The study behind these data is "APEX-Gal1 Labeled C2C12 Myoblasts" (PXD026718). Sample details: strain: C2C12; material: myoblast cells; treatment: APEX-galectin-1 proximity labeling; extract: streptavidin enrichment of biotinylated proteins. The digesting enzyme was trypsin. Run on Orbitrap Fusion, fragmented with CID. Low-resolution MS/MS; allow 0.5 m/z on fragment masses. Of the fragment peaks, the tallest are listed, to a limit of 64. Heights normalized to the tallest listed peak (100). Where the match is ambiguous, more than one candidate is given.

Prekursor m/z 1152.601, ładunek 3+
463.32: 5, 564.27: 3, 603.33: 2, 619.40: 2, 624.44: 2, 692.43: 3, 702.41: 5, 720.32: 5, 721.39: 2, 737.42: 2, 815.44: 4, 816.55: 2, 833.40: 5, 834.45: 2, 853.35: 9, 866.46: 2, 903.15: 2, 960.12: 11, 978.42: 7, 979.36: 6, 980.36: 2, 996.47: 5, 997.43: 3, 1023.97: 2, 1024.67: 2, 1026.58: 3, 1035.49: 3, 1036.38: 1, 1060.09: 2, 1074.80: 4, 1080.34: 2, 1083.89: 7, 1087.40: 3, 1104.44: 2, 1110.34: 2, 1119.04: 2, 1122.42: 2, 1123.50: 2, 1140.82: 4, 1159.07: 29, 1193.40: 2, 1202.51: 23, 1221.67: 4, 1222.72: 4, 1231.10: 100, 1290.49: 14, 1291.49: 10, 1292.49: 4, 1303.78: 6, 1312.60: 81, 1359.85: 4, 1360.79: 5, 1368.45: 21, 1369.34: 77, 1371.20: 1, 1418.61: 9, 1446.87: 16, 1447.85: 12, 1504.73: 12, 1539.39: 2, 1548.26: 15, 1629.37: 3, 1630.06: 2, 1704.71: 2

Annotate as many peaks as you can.
| m/z | ion |
|---|---|
| 624.44 | y5 |
| 737.42 | y6 |
| 866.46 | y7 |
| 853.35 | y13++ |
| 1159.07 | y19++ |
| 1202.51 | y20++ |
| 1231.10 | y21++ |
| 1312.60 | y22++ |
| 1368.45 | y23++ |
| 1418.61 | y24++ |
| 1446.87 | y25++ |
| 1504.73 | y26++ |
| 1548.26 | y27++ |
| 1629.37 | y28++ |
| 564.27 | b5 |
| 833.40 | b8 |
| 996.47 | b9 |
| 1221.67 | y21-H2O++ |
| 1359.85 | y23-H2O++ |
| 978.42 | b9-H2O |
| 1035.49 | b10-H2O |
| 1122.42 | b11-H2O |
| 834.45 | b8 isotope |
| 979.36 | b9-H2O isotope |
| 997.43 | b9 isotope |
| 1036.38 | b10-H2O isotope |

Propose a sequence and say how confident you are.
1. TPYSDGVLYGSPTAENVGK[+229.1629]PTIIEITAYNR (0.99)

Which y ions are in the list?
y5, y6, y7, y13, y19, y20, y21, y22, y23, y24, y25, y26, y27 and y28.

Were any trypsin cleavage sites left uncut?
No site was missed.

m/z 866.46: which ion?
The peak at m/z 866.46 is assigned to y7, which represents the last 7 residues (EITAYNR), charge 1+.

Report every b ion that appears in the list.
b5, b8 and b9.